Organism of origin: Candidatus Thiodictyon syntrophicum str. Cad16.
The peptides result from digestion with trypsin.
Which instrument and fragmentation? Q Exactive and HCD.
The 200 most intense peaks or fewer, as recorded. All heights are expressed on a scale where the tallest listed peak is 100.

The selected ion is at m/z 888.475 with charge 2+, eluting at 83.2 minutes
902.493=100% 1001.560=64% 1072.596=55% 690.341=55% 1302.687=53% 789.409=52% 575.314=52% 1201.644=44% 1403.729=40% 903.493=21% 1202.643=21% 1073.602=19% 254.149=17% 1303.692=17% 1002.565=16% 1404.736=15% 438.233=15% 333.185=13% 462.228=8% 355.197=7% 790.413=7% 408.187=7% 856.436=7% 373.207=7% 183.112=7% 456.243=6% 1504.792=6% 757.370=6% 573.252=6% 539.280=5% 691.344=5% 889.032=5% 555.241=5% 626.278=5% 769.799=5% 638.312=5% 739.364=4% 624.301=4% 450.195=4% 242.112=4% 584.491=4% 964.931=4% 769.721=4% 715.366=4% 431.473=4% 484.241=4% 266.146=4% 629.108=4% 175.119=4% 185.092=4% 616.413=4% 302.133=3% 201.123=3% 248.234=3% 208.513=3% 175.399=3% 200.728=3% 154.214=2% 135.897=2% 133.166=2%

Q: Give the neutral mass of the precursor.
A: Computed: 1774.935 Da. Method: (m/z − 1.00728) × 2.

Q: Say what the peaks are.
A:
175.119,y1+ +R
333.185,y3+ +TG
462.228,y4+ +E
575.314,y5+ +L
690.341,y6+ +D
789.409,y7+ +V
902.493,y8+ +L
1001.560,y9+ +V
1072.596,y10+ +A
1302.687,y12+ +TE
1403.729,y13+ +T
1504.792,y14+ +T
201.123,b2+ +LS
373.207,b4+ +AT
183.112,b2-H2O+
254.149,b3-H2O+
355.197,b4-H2O+
456.243,b5-H2O+
757.370,b8-H2O+
856.436,b9-H2O+
302.133,internal-TEA
691.344,y6+ iso1
790.413,y7+ iso1
903.493,y8+ iso1
1002.565,y9+ iso1
1073.602,y10+ iso1
1303.692,y12+ iso1
1404.736,y13+ iso1

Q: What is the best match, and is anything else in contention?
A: {"LSATTTEAVLVDLETGR": "99%"}

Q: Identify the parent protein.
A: Copper-binding protein (THSYN_08140, A0A2K8U5R4), residues 86 to 102.

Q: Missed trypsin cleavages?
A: Count: 0.